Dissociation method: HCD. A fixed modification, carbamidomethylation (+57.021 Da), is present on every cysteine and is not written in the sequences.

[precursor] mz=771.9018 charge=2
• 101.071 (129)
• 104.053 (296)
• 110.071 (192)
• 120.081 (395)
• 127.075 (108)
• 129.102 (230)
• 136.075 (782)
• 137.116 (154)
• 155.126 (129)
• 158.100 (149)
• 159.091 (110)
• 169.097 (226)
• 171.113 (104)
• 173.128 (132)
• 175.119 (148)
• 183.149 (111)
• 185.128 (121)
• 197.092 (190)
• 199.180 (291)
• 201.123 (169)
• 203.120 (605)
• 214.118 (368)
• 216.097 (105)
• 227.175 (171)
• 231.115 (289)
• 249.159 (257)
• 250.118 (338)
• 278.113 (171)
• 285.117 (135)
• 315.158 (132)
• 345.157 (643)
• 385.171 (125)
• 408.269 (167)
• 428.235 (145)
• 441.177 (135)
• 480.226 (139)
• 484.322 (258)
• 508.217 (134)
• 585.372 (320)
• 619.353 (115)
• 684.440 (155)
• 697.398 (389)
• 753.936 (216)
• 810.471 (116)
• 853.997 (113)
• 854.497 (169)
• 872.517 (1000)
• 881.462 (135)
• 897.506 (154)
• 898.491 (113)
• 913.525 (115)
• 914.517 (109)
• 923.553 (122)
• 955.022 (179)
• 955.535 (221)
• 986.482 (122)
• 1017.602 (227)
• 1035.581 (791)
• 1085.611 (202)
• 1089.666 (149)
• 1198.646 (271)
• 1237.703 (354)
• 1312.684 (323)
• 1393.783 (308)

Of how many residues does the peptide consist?
Peptide length = 13 residues.

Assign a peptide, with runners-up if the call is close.
MVNYYTSVTPVLR - 99%

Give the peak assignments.
104.053,imm M
136.075,imm Y
173.128,int(VT-CO)
175.119,y_1
201.123,int(VT)
203.120,a_2
214.118,int(VN)
231.115,b_2
250.118,int(NY-CO)
278.113,int(NY)
345.157,b_3
441.177,int(NYY)
480.226,a_4
484.322,y_4
508.217,b_4
585.372,y_5
684.440,y_6
854.497,y_8-H2O
872.517,y_8
1035.581,y_9
1198.646,y_10
1312.684,y_11

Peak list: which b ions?
b2, b3 and b4.